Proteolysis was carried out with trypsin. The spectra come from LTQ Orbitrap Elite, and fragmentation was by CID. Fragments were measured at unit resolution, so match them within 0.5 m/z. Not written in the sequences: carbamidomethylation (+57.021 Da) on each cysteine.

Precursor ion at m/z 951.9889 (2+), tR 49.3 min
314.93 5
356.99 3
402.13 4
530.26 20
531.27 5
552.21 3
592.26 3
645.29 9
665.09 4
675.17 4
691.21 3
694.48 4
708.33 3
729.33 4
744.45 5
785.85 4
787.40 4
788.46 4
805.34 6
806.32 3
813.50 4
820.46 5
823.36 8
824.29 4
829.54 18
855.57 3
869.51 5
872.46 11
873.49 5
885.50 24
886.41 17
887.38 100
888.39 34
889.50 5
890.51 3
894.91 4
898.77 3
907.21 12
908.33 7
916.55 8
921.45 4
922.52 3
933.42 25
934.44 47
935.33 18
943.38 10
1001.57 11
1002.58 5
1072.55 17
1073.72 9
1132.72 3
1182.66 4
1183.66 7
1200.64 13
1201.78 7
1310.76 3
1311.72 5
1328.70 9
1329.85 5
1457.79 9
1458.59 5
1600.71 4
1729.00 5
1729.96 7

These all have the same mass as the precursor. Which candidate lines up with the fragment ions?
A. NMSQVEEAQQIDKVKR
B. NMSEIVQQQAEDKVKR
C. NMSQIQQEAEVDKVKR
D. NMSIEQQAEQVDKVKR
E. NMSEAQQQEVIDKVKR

NMSIEQQAEQVDKVKR, labeled D. How many b and y ions match? 10 for A, 10 for B, 14 for C, 17 for D and 8 for E.

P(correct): 0.99
Annotated peaks: 402.13 (y(3) +VKR); 530.26 (y(4) +K); 645.29 (y(5) +D); 744.45 (y(6) +V); 872.46 (y(7) +Q); 1001.57 (y(8) +E); 1072.55 (y(9) +A); 1200.64 (y(10) +Q); 1328.70 (y(11) +Q); 1457.79 (y(12) +E); 729.33 (y(12) 2+); 785.85 (y(13) 2+ +I); 829.54 (y(14) 2+ +S); 894.91 (y(15) 2+ +M); 1600.71 (b(14)); 1182.66 (y(10)-H2O); 1183.66 (y(10)-NH3); 1310.76 (y(11)-H2O); 1311.72 (y(11)-NH3); 314.93 (b(3)-H2O); 531.27 (y(4) 13C); 873.49 (y(7) 13C); 1002.58 (y(8) 13C); 1073.72 (y(9) 13C); 1201.78 (y(10) 13C); 1329.85 (y(11) 13C)